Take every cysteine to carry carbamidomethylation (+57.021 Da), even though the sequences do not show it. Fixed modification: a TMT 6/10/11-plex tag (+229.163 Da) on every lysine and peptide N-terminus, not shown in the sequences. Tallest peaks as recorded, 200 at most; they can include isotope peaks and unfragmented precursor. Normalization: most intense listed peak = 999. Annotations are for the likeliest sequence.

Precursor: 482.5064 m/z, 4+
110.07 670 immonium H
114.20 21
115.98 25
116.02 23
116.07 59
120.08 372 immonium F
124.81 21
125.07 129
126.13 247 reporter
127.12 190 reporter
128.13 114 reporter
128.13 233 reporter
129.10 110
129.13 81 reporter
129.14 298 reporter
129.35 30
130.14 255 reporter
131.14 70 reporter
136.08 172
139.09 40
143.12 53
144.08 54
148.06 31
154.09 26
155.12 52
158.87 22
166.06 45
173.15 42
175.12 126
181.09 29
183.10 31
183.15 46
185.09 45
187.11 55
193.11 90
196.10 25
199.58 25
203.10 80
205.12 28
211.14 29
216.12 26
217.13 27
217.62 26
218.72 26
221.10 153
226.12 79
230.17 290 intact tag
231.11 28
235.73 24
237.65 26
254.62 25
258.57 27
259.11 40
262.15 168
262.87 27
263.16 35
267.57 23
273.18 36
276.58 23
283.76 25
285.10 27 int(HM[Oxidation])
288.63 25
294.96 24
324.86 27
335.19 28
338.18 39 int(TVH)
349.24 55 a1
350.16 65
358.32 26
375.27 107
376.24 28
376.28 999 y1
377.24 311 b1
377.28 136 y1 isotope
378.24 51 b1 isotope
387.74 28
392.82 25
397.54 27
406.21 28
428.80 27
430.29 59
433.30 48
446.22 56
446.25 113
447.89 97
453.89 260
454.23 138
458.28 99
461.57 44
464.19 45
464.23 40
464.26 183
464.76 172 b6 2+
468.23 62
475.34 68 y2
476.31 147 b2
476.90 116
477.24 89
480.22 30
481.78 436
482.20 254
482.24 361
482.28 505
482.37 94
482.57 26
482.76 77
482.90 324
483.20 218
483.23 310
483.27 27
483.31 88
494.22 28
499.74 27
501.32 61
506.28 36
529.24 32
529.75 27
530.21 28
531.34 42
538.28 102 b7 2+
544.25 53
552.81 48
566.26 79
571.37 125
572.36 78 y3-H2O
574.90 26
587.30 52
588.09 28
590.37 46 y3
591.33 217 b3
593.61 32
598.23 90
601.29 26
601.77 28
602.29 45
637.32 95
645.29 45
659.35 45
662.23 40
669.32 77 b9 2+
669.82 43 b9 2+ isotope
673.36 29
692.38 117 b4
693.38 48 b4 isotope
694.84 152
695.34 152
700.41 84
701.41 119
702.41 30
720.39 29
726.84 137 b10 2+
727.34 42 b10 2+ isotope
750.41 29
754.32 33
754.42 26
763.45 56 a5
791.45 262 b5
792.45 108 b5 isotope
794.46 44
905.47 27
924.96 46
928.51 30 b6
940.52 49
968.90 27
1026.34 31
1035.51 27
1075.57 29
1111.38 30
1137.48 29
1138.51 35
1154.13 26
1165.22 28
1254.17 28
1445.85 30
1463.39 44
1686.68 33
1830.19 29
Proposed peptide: FVDTVHM[Oxidation]FDDVK, very strong
Modified residues: oxidation on M7 | Formula: C82[13C]8H137N17[15N]2O25S | Theoretical neutral mass: 1925.9963 Da | Share of listed intensity explained: 39% | Bond coverage: 10 of 11 | Observed mass: 1925.996 Da

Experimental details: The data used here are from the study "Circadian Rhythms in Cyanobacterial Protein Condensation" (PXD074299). Sample organism: Synechococcus elongatus PCC 7942 = FACHB-805. Sample details: strain: PCC 7942; time: dawn; extract: insoluble pellet fraction. The protease used was trypsin. The mass spectrometer used was Orbitrap Fusion Lumos, with HCD as the fragmentation method.